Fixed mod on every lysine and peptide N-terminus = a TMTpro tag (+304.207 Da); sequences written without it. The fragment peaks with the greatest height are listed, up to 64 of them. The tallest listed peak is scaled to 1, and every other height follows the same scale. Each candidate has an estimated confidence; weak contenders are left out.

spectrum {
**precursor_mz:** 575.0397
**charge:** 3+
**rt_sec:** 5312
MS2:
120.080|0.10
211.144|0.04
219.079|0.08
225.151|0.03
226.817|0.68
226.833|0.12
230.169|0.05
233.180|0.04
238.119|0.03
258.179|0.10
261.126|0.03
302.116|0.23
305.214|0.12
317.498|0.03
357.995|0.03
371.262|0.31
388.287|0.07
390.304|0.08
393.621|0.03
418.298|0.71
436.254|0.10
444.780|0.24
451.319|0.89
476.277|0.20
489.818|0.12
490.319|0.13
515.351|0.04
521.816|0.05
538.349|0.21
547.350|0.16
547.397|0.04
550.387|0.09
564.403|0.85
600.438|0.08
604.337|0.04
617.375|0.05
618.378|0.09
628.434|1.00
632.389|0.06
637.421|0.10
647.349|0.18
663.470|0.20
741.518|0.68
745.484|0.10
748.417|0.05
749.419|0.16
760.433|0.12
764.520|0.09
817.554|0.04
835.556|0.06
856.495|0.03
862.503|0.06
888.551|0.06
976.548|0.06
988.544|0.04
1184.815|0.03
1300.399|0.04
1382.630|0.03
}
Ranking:
  LPLLM(ox)ATVLK (prob. 0.99)
PTMs: oxidation on M5
Calculated mass: 1722.0974 Da
Cleavages seen: 9 of 9
Residues the ladder does not order: none
Peak annotations: 211.14 (internal-PL) | 219.08 (internal-M(ox)A) | 261.13 (internal-LM(ox)) | 305.21 (whole tag) | 390.30 (a(1)) | 418.30 (b(1)) | 451.32 (y(1)) | 515.35 (b(2)) | 564.40 (y(2)) | 600.44 (a(3)) | 628.43 (b(3)) | 663.47 (y(3)) | 741.52 (b(4)) | 764.52 (y(4)) | 835.56 (y(5)) | 888.55 (b(5))
Likely co-fragmented peptide: LAEMINLVSK (3+), giving 538.35 (y(2)) | 618.38 (b(3)) | 637.42 (y(3)) | 749.42 (b(4)) | 862.50 (b(5)) | 976.55 (b(6))

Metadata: The sample was digested using trypsin. Acquired on Orbitrap Fusion Lumos.